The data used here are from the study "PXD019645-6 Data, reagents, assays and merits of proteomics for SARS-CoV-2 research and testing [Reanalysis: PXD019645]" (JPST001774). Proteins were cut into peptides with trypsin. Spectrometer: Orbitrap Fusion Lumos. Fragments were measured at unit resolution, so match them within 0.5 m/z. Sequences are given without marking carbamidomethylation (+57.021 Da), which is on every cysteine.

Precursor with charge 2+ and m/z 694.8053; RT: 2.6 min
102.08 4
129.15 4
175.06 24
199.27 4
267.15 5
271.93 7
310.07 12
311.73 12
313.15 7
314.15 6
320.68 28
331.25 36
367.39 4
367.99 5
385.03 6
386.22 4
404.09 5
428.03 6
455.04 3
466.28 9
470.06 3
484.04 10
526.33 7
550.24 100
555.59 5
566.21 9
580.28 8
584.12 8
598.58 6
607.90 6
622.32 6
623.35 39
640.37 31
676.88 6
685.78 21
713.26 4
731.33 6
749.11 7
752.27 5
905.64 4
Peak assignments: 175.06: y1 or b2 | 271.93: b3-H2O | 313.15: y2-H2O | 331.25: y2 | 404.09: b5 | 526.33: y4-NH3 | 550.24: y10++ | 622.32: y5-H2O | 623.35: y5-NH3 | 640.37: y5 | 685.78: precursor-H2O++ | 731.33: b8-H2O | 749.11: b8 | 752.27: y6-NH3
Leading candidate: SSDGGSEEPPDRR
Confidence: secure, 99%
Calculated mass: 1387.5964 Da; Precursor mass error: -0.3 ppm; Share of listed intensity explained: 63%; Backbone bonds with an ion: 4 of 12; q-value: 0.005; Measured neutral mass: 1387.596 Da; Order not fixed by the main ion series: S1-D3, S6-E8, P9-D11